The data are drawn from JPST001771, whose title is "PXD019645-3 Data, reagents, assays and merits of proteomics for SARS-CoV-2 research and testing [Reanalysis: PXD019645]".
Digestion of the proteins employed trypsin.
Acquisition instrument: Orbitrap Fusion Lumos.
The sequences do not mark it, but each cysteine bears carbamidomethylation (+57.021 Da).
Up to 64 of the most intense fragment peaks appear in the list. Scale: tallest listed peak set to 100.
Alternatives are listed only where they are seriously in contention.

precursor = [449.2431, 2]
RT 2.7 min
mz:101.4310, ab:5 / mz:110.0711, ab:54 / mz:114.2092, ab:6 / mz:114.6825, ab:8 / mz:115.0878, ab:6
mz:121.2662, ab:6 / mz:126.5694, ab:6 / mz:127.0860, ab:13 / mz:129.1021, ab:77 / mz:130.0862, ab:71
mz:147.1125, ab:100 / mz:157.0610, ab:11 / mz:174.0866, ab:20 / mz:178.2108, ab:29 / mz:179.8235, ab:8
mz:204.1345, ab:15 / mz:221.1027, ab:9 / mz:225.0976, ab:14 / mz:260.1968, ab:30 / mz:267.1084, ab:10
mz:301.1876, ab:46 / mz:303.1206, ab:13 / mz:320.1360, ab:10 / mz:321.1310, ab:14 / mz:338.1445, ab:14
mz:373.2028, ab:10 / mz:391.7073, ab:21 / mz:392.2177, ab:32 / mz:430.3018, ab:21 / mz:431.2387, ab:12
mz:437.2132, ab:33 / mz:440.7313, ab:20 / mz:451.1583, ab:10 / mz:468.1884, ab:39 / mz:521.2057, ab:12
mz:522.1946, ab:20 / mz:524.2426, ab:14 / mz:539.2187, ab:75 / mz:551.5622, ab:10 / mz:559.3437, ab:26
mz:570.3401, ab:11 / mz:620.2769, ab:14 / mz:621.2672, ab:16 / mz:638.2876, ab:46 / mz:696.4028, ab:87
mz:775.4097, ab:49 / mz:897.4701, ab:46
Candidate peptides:
* NSHEAVLK (99%)
Modifications: none
Elemental formula: C38H64N12O13
Calculated mass: 896.4716 Da
Explained intensity: 68%
Observed mass: 896.472 Da
Order taken from the database: none
Peak labels: {"147.1125": "y1", "260.1968": "y2", "430.3018": "y4", "559.3437": "y5", "696.4028": "y6", "392.2177": "y7(2+)", "539.2187": "b5", "638.2876": "b6", "129.1021": "y1-H2O", "130.0862": "y1-NH3", "321.1310": "b3-H2O", "451.1583": "b4-NH3", "521.2057": "b5-H2O", "522.1946": "b5-NH3", "620.2769": "b6-H2O", "621.2672": "b6-NH3", "174.0866": "a2", "440.7313": "precursor-NH3(2+)", "225.0976": "int SH", "267.1084": "int HE", "320.1360": "int HEA-H2O", "338.1445": "int HEA", "437.2132": "int HEAV", "110.0711": "imm H"}